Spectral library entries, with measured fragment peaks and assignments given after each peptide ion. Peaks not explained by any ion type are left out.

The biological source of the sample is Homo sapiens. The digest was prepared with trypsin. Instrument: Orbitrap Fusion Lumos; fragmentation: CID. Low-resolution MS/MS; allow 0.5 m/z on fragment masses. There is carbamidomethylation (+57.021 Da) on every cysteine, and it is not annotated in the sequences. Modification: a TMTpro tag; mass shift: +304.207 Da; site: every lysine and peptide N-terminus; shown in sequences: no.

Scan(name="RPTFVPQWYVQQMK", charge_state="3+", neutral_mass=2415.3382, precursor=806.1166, peaks=[(451.40,71,"y1+"),(582.43,82,"y2+"),(658.95,32,"b8++"),(659.50,37,"b3+"),(693.47,29,"y3-NH3+"),(710.59,56,"y3+"),(740.51,100,"b9++"),(756.49,33,"y9++"),(790.02,82,"b10++"),(820.42,19,"y4-H2O+"),(821.48,23,"y4-NH3+"),(838.51,50,"y4+"),(854.47,90,"b11++"),(905.69,53,"b5+"),(918.10,77,"b12++"),(937.66,45,"y5+"),(983.64,31,"b13++"),(1100.73,31,"y6+"),(1130.79,45,"b7+")])
Certainty: 99%